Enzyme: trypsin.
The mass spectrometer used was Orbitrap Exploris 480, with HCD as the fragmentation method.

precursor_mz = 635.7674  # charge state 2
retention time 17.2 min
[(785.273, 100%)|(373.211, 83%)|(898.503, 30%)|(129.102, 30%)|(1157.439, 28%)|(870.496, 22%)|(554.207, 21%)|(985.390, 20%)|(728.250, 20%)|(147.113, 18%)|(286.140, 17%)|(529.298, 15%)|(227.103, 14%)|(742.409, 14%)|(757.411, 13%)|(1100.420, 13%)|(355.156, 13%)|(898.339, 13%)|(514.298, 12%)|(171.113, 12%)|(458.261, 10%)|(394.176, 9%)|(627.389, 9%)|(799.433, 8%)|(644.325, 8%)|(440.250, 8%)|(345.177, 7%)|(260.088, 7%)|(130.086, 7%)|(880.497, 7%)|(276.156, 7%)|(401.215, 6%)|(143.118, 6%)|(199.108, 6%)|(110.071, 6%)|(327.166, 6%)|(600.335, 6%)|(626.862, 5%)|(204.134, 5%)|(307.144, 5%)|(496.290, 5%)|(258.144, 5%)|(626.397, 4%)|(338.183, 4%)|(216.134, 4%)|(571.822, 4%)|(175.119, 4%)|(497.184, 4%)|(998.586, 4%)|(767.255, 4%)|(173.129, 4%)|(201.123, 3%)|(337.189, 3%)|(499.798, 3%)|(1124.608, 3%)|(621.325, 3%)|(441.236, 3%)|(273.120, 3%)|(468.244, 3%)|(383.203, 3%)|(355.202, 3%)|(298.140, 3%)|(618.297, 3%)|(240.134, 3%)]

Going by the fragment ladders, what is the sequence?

Given a precursor m/z of 635.7674 and a charge of 2+, the neutral mass equals 1269.520 Da.

y series from the C-terminal end, starting value H2O + H+ (19.018):
y1 147.113: +128.095 = K
y2 204.134: +57.021 = G
y3 307.144: +103.010 = C
y4 394.176: +87.032 = S
y5 497.184: +103.008 = C
y6 554.207: +57.023 = G
y ion 728.250: +174.043 = perhaps A + C (order unknown)
y ion 785.273: +57.023 = G
y ion 985.390: +200.117 = perhaps L/I + S, or T + V (order unknown)
y ion 1100.420: +115.030 = D
y ion 1157.439: +57.019 = G
Mass difference, last y ion to MH+: 113.09 = L/I

b ions: N-terminus first, starting mass one proton (1.007):
b2 171.113: +170.106 = perhaps A + V, or G + L/I (order unknown)
b3 286.140: +115.027 = D

From these steps alone: LGD<200.117>G<174.043>GCSCGK. Leu and Ile weigh the same, so both are written L.

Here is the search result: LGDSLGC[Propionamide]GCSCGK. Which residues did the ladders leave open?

200.117 = SL (calculated 200.116)
174.043 = C[Propionamide] (calculated 174.046)
Total: 1269.515 Da calculated, 1269.520 Da from the precursor.

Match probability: 90%
Annotation:
147.113 y1
204.134 y2
307.144 y3
394.176 y4
497.184 y5
554.207 y6
728.250 y7
785.273 y8
985.390 y10
1100.420 y11
1157.439 y12
171.113 b2
286.140 b3
129.102 y1-H2O
130.086 y1-NH3
468.244 b5-H2O
143.118 a2
258.144 a3
173.129 SL-CO internal
201.123 SL internal
260.088 GDS internal